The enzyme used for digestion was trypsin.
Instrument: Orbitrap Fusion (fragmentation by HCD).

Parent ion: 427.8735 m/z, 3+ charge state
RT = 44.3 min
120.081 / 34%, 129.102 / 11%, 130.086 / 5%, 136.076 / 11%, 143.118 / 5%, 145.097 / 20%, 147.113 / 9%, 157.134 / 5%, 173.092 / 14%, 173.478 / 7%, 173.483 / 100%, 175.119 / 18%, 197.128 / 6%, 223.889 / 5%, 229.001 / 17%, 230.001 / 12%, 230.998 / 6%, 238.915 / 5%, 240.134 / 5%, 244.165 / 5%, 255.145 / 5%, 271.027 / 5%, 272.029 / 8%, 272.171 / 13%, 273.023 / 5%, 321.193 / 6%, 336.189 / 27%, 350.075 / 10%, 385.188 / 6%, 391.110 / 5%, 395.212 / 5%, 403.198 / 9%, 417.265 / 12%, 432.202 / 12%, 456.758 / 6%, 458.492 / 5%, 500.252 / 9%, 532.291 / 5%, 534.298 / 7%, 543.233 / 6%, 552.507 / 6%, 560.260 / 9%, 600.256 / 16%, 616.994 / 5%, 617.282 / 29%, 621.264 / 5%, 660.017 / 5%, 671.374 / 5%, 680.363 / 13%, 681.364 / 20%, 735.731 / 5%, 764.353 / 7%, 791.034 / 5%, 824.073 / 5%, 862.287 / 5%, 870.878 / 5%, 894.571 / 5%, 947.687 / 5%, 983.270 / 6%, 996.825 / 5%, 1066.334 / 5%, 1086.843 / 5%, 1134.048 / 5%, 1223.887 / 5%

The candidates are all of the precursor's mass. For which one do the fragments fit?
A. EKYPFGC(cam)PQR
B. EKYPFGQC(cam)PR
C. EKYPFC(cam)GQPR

Answer: B (EKYPFGQC(cam)PR). For the b and y ions, the match counts are 4 for A, 6 for B and 4 for C.

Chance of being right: 99%
Fragment annotation:
m/z 120.081: imm(F)
m/z 617.282: y5+
m/z 175.119: y1+
m/z 600.256: y5-NH3+
m/z 272.171: y2+
m/z 432.202: y3+
m/z 136.076: imm(Y)
m/z 403.198: b3-H2O+
m/z 500.252: b4-H2O+
m/z 560.260: y4+
m/z 764.353: y6+
m/z 543.233: y4-NH3+
m/z 255.145: y2-NH3+
m/z 240.134: b2-H2O+